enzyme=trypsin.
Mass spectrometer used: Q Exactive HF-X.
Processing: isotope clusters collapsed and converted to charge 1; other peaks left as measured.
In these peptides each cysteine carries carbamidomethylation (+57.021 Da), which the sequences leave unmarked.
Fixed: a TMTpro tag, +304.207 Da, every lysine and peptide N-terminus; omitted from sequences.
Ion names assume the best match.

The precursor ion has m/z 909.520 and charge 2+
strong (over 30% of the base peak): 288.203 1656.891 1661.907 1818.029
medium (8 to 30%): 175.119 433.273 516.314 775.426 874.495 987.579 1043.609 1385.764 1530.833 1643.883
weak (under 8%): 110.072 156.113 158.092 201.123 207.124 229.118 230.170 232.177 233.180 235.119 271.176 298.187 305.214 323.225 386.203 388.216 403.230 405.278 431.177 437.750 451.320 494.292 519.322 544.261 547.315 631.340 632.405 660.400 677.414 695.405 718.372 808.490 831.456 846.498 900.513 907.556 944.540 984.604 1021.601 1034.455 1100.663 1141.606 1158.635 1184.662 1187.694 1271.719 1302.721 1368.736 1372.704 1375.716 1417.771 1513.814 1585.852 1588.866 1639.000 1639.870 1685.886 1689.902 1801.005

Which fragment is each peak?
p = 1818.029; y2 = 288.203; y9 = 1043.609; b4 = 775.426; y4 = 516.314; y1 = 175.119; b6 = 987.579; b5 = 874.495; b11 = 1530.833; b1 = 433.273; y12 = 1385.764; b7 = 1100.663; b9 = 1302.721; y10 = 1158.635; b2 = 547.315; y8 = 944.540; b3 = 660.400; y6 = 718.372; y2-17 = 271.176; cleaved tag = 305.214; y7 = 831.456; y11 = 1271.719; a1 = 405.278; b11-17 = 1513.814; a3 = 632.405; y3 = 403.230; internal SDLD = 431.177; y1-17 = 158.092; p-18(2+) = 900.513; y12-17 = 1368.736; internal LD = 229.118; a5 = 846.498; y3-17 = 386.203; internal IS = 201.123; a2 = 519.322; b8 = 1187.694; y5 = 631.340; y10-17 = 1141.606

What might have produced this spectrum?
{"QNLDVLISDLDIR": "99%"}

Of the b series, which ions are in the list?
b1, b2, b3, b4, b5, b6, b7, b8, b9 and b11.

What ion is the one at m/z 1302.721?
The signal at m/z 1302.721 corresponds to b9, namely the first 9 residues (QNLDVLISD), charge 1+.

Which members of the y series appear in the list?
y1, y2, y3, y4, y5, y6, y7, y8, y9, y10, y11 and y12.

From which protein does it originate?
Carnitine O-acetyltransferase-like (LOC103061174, A0A9F2RDR9), residues 32 to 44.